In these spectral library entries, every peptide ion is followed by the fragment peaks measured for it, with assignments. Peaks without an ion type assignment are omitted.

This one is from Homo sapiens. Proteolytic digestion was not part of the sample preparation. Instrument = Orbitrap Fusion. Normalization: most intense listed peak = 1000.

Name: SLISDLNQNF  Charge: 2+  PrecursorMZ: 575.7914
BEGIN PEAKS
mz 86.097 intens 726 (immonium L/I)
mz 87.055 intens 55 (immonium N)
mz 120.080 intens 1000 (immonium F)
mz 166.086 intens 174 (y1)
mz 173.128 intens 500 (a2)
mz 201.124 intens 387 (b2)
mz 280.129 intens 107 (y2)
mz 314.208 intens 141 (b3)
mz 401.239 intens 43 (b4)
mz 408.188 intens 53 (y3)
mz 498.255 intens 55 (b5-H2O)
mz 505.205 intens 56 (y4-NH3)
mz 516.267 intens 61 (b5)
mz 522.231 intens 160 (y4)
mz 629.351 intens 147 (b6)
mz 820.344 intens 58 (y7-NH3)
mz 837.372 intens 183 (y7)
mz 871.449 intens 113 (b8)
mz 933.422 intens 63 (y8-NH3)
mz 950.457 intens 88 (y8)
mz 968.467 intens 51 (b9-NH3)
mz 985.493 intens 70 (b9)
END PEAKS
Match confidence: confident

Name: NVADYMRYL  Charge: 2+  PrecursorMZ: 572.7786
BEGIN PEAKS
mz 86.097 intens 148 (immonium L/I)
mz 88.040 intens 33 (immonium D)
mz 132.103 intens 27 (y1)
mz 136.077 intens 54 (immonium Y)
mz 186.125 intens 317 (a2)
mz 214.120 intens 142 (b2)
mz 350.136 intens 32 (internal ADY)
mz 400.187 intens 35 (b4)
mz 582.312 intens 37 (y4)
mz 745.377 intens 199 (y5)
mz 860.403 intens 226 (y6)
mz 931.443 intens 1000 (y7)
mz 1144.560 intens 747 (p)
END PEAKS
Match confidence: confident

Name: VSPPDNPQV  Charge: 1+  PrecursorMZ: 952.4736
BEGIN PEAKS
mz 167.081 intens 18 (internal SP-H2O)
mz 185.092 intens 13 (internal SP)
mz 198.123 intens 14 (internal PQ-CO)
mz 213.087 intens 28 (internal PD)
mz 226.118 intens 63 (internal PQ)
mz 228.134 intens 21 (y2-H2O)
mz 310.140 intens 58 (internal PPD)
mz 327.130 intens 44 (internal PDN)
mz 343.198 intens 110 (y3)
mz 424.183 intens 138 (internal PPDN)
mz 457.240 intens 25 (y4)
mz 521.235 intens 18 (internal PPDNP)
mz 592.272 intens 22 (b6-H2O)
mz 593.256 intens 22 (b6-NH3)
mz 610.282 intens 68 (b6)
mz 649.293 intens 42 (internal PPDNPQ)
mz 669.320 intens 38 (y6)
mz 748.361 intens 25 (y7-H2O)
mz 749.346 intens 39 (y7-NH3)
mz 766.372 intens 1000 (y7)
mz 835.394 intens 26 (b8)
mz 853.405 intens 15 (y8)
mz 934.461 intens 17 (p-H2O)
mz 935.448 intens 27 (p-NH3)
END PEAKS
Match confidence: confident

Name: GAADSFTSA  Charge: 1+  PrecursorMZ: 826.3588
BEGIN PEAKS
mz 159.076 intens 130 (y2-H2O)
mz 171.076 intens 180 (internal TS-H2O)
mz 177.087 intens 134 (y2)
mz 189.087 intens 189 (internal TS)
mz 200.103 intens 174 (b3)
mz 203.067 intens 231 (internal DS)
mz 207.113 intens 456 (internal SF-CO)
mz 231.113 intens 269 (internal FT-H2O)
mz 235.108 intens 158 (internal SF)
mz 249.124 intens 148 (internal FT)
mz 258.109 intens 203 (internal AAD)
mz 278.135 intens 140 (y3)
mz 315.129 intens 191 (b4)
mz 402.162 intens 242 (b5)
mz 531.219 intens 364 (b6-H2O)
mz 549.230 intens 828 (b6)
mz 632.267 intens 549 (b7-H2O)
mz 650.278 intens 1000 (b7)
mz 719.298 intens 613 (b8-H2O)
mz 737.309 intens 917 (b8)
mz 808.347 intens 725 (p-H2O)
END PEAKS
Match confidence: confident

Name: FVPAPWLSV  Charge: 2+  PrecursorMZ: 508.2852
BEGIN PEAKS
mz 86.095 intens 562 (immonium L/I)
mz 118.086 intens 501 (y1)
mz 120.081 intens 700 (immonium F)
mz 141.102 intens 98 (internal PA-CO)
mz 159.091 intens 73 (immonium W)
mz 169.097 intens 154 (internal PA)
mz 205.118 intens 815 (y2)
mz 219.149 intens 769 (a2)
mz 247.144 intens 444 (b2)
mz 256.144 intens 274 (internal PW-CO)
mz 284.139 intens 585 (internal PW)
mz 397.223 intens 216 (b4-H2O)
mz 415.234 intens 91 (b4)
mz 452.229 intens 162 (internal PAPW)
mz 565.313 intens 377 (internal PAPWL)
mz 601.335 intens 312 (y5)
mz 652.346 intens 245 (internal PAPWLS)
mz 698.367 intens 164 (b6)
mz 769.424 intens 1000 (y7)
mz 811.450 intens 711 (b7)
mz 898.483 intens 134 (b8)
mz 1015.562 intens 246 (p)
END PEAKS
Match confidence: confident